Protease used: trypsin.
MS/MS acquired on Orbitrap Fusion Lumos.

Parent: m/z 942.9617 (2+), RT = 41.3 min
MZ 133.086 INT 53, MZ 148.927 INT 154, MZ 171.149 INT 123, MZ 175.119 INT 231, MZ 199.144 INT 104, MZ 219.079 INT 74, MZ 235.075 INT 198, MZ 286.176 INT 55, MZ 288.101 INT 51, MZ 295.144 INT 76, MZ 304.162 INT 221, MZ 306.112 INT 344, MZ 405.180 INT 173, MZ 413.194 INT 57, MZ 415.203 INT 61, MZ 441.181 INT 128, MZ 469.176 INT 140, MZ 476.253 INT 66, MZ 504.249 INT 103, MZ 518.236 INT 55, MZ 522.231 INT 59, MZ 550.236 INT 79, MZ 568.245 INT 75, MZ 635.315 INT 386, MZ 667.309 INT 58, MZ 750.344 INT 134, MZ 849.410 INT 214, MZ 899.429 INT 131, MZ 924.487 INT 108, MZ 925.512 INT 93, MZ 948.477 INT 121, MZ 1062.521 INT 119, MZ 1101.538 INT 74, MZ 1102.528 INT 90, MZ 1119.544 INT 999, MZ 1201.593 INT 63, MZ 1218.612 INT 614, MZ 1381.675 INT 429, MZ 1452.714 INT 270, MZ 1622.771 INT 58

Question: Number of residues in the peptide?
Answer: Residues: 16.

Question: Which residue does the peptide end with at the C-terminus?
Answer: Arginine [R].

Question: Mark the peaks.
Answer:
y1: 175.119
y2: 304.162
y3: 522.231
y4: 635.315
y5: 750.344
y6: 849.410
y7: 948.477
y8: 1062.521
y9: 1119.544
y10: 1218.612
y11: 1381.675
y12: 1452.714
b2: 199.144
b3: 286.176
b5: 504.249
b6: 667.309
y9-H2O: 1101.538
y10-NH3: 1201.593
y14-CH4SO: 1622.771
b4-H2O: 415.203
a2: 171.149
a5: 476.253
internal-M[Oxidation]A: 219.079
internal-SM[Oxidation]: 235.075
internal-SM[Oxidation]A-H2O: 288.101
internal-SM[Oxidation]A: 306.112
internal-VSM[Oxidation]A: 405.180
internal-SM[Oxidation]AY: 469.176

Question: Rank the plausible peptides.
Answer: VVSM[Oxidation]AYVGNVVDLW[Dioxidation]ER
Reliability: probable
Could also be: nothing close

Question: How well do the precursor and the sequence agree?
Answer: Theoretical m/z = 942.9617, thus error = +0.1 ppm.

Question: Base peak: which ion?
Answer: Assignment for m/z 1119.544: y9, i.e. the last 9 residues (GNVVDLWER), charge 1+.

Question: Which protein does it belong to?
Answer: Urocanate hydratase (hutU, A0A2A6EE48), residues 308 to 323.

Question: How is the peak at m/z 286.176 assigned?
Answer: The signal at m/z 286.176 is annotated b3: the first 3 residues (VVS), charge 1+.